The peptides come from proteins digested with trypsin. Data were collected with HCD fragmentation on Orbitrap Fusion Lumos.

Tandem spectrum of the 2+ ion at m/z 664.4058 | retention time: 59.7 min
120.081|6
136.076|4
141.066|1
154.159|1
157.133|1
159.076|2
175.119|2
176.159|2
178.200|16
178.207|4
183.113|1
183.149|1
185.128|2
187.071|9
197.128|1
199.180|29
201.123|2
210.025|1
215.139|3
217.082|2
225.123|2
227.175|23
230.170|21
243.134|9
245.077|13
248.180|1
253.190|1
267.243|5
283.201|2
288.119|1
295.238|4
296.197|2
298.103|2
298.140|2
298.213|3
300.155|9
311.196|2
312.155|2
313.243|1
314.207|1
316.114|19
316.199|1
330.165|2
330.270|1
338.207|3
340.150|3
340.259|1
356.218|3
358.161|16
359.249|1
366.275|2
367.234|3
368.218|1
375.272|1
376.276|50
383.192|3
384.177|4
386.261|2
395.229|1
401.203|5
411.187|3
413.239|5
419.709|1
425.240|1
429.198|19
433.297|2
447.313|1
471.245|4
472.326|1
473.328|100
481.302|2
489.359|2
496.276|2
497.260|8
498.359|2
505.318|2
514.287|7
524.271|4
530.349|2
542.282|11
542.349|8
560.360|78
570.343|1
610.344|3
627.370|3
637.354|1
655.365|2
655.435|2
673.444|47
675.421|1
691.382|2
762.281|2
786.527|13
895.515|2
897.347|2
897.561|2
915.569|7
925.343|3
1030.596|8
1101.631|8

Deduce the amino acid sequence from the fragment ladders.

From precursor m/z 664.4058 and charge 2+, the neutral mass comes to 1326.797 Da.

Series: y; read from: C-terminus; start: water plus a proton (19.018):
y1 376.276: +357.258 = K(+229.16)
y2 473.328: +97.052 = P
y3 560.360: +87.032 = S
y4 673.444: +113.084 = L/I
y5 786.527: +113.083 = L/I
y6 915.569: +129.042 = E
y7 1030.596: +115.027 = D
y8 1101.631: +71.035 = A
How far from the last y ion to MH+? 226.17 = tentatively L/I + L/I

With a proton (1.007) as the starting point, the b ladder from the N-terminus reads:
b2 227.175: +226.168 = tentatively L/I + L/I
b3 298.213: +71.038 = A
b4 413.239: +115.026 = D
b5 542.282: +129.043 = E
b6 655.365: +113.083 = L/I

These steps get as far as [226.168]ADELLSPK(+229.16), leaving the gaps open. Mass does not tell L from I, so L stands for either.

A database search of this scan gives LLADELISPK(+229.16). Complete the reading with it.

- LL: calculated 226.168, observed 226.168
The peptide's calculated mass is 1326.796 Da.

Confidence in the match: 0.99
Annotated peaks:
ion	m/z
int LA-CO	157.13
int AD-CO	159.08
int IS-H2O	183.11
int LA	185.13
int AD	187.07
a2	199.18
int IS	201.12
int EL-CO	215.14
int DE-CO	217.08
int EL-H2O	225.12
b2	227.18
cleaved tag	230.17
int EL	243.13
int DE	245.08
int LIS-H2O	296.20
int ADE-H2O	298.10
b3	298.21
int LAD	300.16
int LIS	314.21
int ADE	316.11
int ELI-H2O	338.21
int DEL-H2O	340.15
int ELI	356.22
int DEL	358.16
y1-NH3	359.25
y1	376.28
b4-H2O	395.23
b4	413.24
int LADE	429.20
int DELI	471.25
y2	473.33
a5	514.29
b5-H2O	524.27
b5	542.28
y3-H2O	542.35
y3	560.36
a6	627.37
b6-H2O	637.35
b6	655.37
y4-H2O	655.44
y4	673.44
y5	786.53
y6-H2O	897.56
y6	915.57
y7	1030.60
y8	1101.63